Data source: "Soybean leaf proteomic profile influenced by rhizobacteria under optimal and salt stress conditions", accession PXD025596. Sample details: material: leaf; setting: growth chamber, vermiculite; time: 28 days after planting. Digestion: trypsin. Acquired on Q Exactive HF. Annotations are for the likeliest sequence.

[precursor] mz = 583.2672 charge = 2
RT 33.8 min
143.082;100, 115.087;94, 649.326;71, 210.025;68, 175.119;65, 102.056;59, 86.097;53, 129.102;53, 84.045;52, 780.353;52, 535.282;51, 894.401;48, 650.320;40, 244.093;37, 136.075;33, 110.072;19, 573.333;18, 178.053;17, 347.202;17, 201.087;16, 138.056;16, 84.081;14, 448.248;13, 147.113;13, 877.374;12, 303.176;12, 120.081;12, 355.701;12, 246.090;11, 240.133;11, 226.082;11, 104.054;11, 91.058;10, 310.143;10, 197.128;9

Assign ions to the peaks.
y1 175.119
y3 347.202
y4 448.248
y5 535.282
y6 649.326
y7 780.353
y8 894.401
b2 143.082
y8-NH3 877.374
a2 115.087
internal AE 201.087
internal EN-H2O 226.082
internal EN 244.093
internal NM 246.090
immonium E-H2O 84.045
immonium E 102.056
immonium M 104.054

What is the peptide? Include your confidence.
AAENMNSTTAR
Confidence: almost certain, 99%

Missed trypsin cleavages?
None.